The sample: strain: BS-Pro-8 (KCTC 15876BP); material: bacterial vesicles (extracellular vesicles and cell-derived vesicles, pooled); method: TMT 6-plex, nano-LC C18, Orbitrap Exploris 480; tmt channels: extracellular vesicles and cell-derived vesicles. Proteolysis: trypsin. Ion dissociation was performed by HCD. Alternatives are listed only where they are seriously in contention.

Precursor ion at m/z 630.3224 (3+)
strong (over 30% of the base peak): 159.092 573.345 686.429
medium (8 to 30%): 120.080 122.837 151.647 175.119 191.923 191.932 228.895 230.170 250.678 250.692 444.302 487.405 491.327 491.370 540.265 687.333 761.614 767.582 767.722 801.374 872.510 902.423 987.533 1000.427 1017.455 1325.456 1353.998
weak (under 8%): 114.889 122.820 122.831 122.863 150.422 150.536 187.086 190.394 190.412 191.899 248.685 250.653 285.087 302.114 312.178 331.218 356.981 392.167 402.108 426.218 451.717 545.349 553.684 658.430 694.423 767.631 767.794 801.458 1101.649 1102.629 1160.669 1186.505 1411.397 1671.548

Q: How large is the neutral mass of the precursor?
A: 1887.945 Da = 3 × (m/z − 1.00728).

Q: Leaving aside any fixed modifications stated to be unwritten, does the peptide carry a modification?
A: Yes, list a TMT 6/10/11-plex tag on the N-terminus.

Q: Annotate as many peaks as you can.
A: 175.12 is y1 +R | 312.18 is y2 +H | 426.22 is y3 +N | 540.27 is y4 +N | 687.33 is y5 +F | 801.37 is y6 +N | 902.42 is y7 +T | 451.72 is y7 2+ | 1017.46 is y8 +D | 331.22 is b1 +[TMT6plex]-T | 444.30 is b2 +L | 573.35 is b3 +E | 686.43 is b4 +I | 872.51 is b5 +W | 987.53 is b6 +D | 1000.43 is y8-NH3 | 1186.51 is y9-NH3 | 545.35 is a3 | 658.43 is a4 | 302.11 is WD internal | 120.08 is immonium F | 159.09 is immonium W | 230.17 is tag ion

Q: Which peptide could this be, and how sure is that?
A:
* [TMT6plex]-TLEIWDTNFNNHR (very strong)

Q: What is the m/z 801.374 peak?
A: m/z: 801.374 | Ion: y6 | Description: the last 6 residues (NFNNHR), charge 1+

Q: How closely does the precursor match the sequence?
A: The m/z should be 630.3216 in theory, so the error is +1.2 ppm.